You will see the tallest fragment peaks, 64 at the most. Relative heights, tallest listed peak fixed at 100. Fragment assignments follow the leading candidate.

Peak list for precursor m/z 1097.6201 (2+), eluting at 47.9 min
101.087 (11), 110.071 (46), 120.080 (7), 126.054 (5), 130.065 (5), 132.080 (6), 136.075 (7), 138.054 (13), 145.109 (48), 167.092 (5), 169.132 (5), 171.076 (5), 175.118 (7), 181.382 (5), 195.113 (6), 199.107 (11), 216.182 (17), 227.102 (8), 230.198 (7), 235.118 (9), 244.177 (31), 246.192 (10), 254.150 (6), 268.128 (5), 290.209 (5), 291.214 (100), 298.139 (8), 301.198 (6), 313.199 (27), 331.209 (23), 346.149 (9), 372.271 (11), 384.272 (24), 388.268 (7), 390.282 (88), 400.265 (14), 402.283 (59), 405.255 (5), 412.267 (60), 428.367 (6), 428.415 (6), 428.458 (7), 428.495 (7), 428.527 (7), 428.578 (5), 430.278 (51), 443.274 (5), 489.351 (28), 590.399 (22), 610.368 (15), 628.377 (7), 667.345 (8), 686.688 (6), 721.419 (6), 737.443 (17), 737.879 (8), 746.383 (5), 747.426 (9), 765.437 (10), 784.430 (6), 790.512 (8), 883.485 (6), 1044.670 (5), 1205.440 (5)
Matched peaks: 110.07 -> imm. H, 145.11 -> intact tag, 199.11 -> int. PT, 216.18 -> a1, 227.10 -> int. PE, 235.12 -> int. HP, 244.18 -> b1, 291.21 -> y1, 298.14 -> int. PEA, 313.20 -> b2-H2O, 331.21 -> b2, 372.27 -> y2-H2O, 390.28 -> y2, 402.28 -> a3, 412.27 -> b3-H2O, 430.28 -> b3, 489.35 -> y3, 590.40 -> y4, 610.37 -> b5-H2O, 628.38 -> b5, 667.35 -> b12^2, 737.44 -> a6, 746.38 -> b14^2, 747.43 -> b6-H2O, 765.44 -> b6, 790.51 -> y6
Putative peptide: [+144.1021]-VSVPTHPEAVGDASLTVVK[+144.1021]
Posterior probability: 0.99
Molecular formula: C92[13C]6H164N24[15N]2O30
Theoretical neutral mass: 2193.2249 Da
Share of listed intensity explained: 73%
Bond coverage: 12 of 18
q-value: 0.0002
Protein match: Versican core protein (VCAN, P13611)
Protein's organism: Homo sapiens
Measured neutral mass: 2193.226 Da

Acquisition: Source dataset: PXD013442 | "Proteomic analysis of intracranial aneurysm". The sample was prepared from Homo sapiens. Sample details: material: brain vessel tissue; groups in itraq mix: control and three intracranial aneurysm subgroups (pooled). Protein cleavage by trypsin. Acquired on LTQ Orbitrap with HCD.